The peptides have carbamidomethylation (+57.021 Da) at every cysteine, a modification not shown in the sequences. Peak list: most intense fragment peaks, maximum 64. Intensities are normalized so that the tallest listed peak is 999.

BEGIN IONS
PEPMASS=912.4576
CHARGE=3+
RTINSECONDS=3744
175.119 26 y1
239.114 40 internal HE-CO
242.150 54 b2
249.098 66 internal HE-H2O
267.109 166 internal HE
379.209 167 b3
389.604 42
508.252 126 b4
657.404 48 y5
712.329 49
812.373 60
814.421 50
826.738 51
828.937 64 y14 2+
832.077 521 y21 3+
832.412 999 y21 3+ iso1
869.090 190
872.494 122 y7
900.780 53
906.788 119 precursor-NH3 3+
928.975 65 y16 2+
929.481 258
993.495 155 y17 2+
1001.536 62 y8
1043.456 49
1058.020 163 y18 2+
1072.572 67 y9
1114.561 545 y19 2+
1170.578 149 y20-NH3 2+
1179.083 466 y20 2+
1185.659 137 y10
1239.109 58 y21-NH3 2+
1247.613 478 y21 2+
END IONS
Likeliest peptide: IQHELEEAEERADIAESQVNK(fo)LR (0.45); LQHELEEAEERADIAESQVNK(fo)LR (0.45)
The sequence fits with Ile and with Leu.
Neutral mass: 2734.351 Da

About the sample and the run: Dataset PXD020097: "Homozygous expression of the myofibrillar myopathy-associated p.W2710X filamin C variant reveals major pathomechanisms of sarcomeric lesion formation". The analysed material came from Mus musculus. The sample: material: soleus muscle fiber sarcoplasm, laser-microdissected; extract: tryptic digest. Proteins were subjected to digestion with trypsin. Mass spectrometer used: Q Exactive.